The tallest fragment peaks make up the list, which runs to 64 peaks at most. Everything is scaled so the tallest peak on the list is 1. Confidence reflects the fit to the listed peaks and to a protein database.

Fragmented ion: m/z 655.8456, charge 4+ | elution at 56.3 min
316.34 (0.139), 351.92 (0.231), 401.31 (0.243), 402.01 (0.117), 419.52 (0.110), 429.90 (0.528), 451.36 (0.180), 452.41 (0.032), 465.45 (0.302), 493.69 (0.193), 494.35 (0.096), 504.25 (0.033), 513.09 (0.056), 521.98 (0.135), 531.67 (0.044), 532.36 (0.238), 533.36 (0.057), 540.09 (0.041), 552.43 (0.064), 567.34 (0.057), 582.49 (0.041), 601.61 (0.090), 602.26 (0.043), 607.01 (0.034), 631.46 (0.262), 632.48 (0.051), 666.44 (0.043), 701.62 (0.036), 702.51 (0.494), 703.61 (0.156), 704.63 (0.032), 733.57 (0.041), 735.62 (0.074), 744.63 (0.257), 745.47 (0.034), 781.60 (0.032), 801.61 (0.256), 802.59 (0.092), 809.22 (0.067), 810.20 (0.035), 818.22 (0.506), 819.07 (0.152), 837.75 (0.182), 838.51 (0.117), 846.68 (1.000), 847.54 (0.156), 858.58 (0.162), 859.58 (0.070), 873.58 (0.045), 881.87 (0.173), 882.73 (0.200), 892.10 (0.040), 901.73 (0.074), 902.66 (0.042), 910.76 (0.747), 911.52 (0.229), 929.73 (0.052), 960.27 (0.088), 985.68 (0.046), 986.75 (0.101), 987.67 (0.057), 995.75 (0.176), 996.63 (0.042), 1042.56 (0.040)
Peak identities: y1 = 451.36 | y2 = 552.43 | y3 = 666.44 | y5 = 838.51 | y6 = 985.68 | y7 = 1042.56 | y7^2 = 521.98 | y9^2 = 607.01 | y11^2 = 744.63 | y12^2 = 818.22 | y13^2 = 846.68 | y14^2 = 881.87 | y15^2 = 910.76 | y16^2 = 960.27 | y17^2 = 995.75 | b2 = 532.36 | b3 = 631.46 | b4 = 702.51 | b4^2 = 351.92 | b5 = 801.61 | b5^2 = 401.31 | b6 = 858.58 | b6^2 = 429.90 | b7 = 929.73 | b7^2 = 465.45 | b12^2 = 733.57 | b15^2 = 892.10 | b8 or y17-18^2 = 986.75 | y1 iso1 = 452.41 | b2 iso1 = 533.36 | b3 iso1 = 632.48 | b4 iso1 = 703.61 | b5 iso1 = 802.59 | b6 iso1 = 859.58
Top hit: [iTRAQ8plex]-NIVAVGAGFC[Carbamidomethyl]DGLGFGDNTK[iTRAQ8plex], near certain, 99%
PTMs: an iTRAQ 8-plex tag on the N-terminus, carbamidomethylation on C10 and an iTRAQ 8-plex tag on K20
Chemical formula: C101[13C]14H182N30[15N]2O35S
Calculated monoisotopic mass: 2619.3576 Da
Precursor error: -1.7 ppm
Share of listed intensity explained: 73%
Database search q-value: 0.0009
Neutral mass: 2619.353 Da
Order not shown by the fragments: N1-I2, C10-D11, G16-D17

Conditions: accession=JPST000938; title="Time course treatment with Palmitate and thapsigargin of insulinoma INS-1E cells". The origin of the sample is Rattus rattus. Sample details: material: INS-1E insulinoma cells; strain: INS-1E. Peptides were generated by digestion with trypsin. MS/MS on LTQ Orbitrap Velos, fragmentation by CID. The fragment scans are low resolution (about ±0.5 m/z).